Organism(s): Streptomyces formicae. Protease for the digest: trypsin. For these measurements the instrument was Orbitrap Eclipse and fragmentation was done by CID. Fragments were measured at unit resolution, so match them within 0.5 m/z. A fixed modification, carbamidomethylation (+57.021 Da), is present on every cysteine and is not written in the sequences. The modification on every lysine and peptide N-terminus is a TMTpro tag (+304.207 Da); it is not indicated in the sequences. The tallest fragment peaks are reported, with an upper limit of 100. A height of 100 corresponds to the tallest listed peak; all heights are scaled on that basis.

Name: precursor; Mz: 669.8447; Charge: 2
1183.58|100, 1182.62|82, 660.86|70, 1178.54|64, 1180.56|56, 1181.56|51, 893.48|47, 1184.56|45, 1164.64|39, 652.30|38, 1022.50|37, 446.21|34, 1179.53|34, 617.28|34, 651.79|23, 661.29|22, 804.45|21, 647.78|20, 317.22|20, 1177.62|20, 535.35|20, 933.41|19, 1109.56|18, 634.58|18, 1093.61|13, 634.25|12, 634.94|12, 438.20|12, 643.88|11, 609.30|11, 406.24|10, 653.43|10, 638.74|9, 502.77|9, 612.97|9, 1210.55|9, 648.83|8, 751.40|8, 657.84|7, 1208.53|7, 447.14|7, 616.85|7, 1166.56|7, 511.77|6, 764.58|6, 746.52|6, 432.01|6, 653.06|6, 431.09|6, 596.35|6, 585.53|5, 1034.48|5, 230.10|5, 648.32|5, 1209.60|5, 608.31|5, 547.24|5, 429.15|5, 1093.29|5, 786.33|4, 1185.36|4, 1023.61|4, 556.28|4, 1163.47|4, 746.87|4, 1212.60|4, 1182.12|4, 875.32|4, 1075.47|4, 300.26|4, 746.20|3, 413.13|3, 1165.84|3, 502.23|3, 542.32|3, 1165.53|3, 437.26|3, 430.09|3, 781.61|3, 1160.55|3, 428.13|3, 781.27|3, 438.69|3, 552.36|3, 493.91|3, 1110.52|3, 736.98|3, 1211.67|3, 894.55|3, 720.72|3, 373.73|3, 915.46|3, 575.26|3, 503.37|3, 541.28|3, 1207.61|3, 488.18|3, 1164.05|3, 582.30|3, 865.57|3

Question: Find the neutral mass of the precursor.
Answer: Neutral mass = 2 × (m/z − 1.00728) = 1337.675 Da.

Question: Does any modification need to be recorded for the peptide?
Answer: The answer is no.

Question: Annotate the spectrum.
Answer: 317.22 is y3 +AAR | 446.21 is y4 +E | 575.26 is y5 +E | 804.45 is y7 +QT | 933.41 is y8 +E | 406.24 is b1 +T | 535.35 is b2 +E | 764.58 is b4 +QT | 893.48 is b5 +E | 1022.50 is b6 +E | 1093.61 is b7 +A | 1164.64 is b8 +A | 300.26 is y3-NH3 | 786.33 is y7-H2O | 915.46 is y8-H2O | 746.52 is b4-H2O | 1075.47 is b7-H2O | 660.86 is precursor-H2O²⁺ | 447.14 is y4+i | 894.55 is b5+i | 1023.61 is b6+i | 1165.53 is b8+i

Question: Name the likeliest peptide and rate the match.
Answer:
- TEQTEEAAR | 99%

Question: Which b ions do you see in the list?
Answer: b1, b2, b4, b5, b6, b7 and b8.

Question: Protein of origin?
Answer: Myo-inositol 2-dehydrogenase (KY5_7290, A0A291QL72), residues 336 to 344.